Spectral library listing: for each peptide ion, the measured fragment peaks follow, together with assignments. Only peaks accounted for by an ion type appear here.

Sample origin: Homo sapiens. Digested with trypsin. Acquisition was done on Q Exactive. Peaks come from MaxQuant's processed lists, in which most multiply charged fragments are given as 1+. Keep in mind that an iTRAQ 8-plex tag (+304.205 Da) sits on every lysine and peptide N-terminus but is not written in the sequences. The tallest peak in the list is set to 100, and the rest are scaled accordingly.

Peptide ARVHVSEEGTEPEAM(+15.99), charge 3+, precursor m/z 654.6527
102.056, 7 "immonium E"; 110.072, 5 "immonium H"; 166.053, 55 "y1"; 173.092, 16 "y2-CH4SO"; 199.108, 11 "int. EP-CO"; 227.103, 27 "int. EP"; 237.091, 43 "y2"; 298.140, 21 "int. PEA"; 305.212, 11 "intact tag"; 376.250, 5 "b1"
445.172, 7 "y4-H2O"; 463.187, 40 "y4"; 768.479, 21 "b4"; 839.553, 8 "a5"; 867.548, 22 "b5"; 954.581, 9 "b6"; 1055.625, 6 "a7"; 1083.621, 24 "b7"; 1184.675, 8 "a8"; 1212.664, 38 "b8"
1269.685, 37 "b9"; 1342.739, 14 "a10"; 1352.721, 80 "b10-H2O"; 1370.732, 29 "b10"; 1471.778, 16 "a11"; 1481.762, 48 "b11-H2O"; 1499.776, 100 "b11"; 1596.832, 10 "b12"; 1697.867, 7 "a13"; 1725.873, 22 "b13"
Match probability: 99%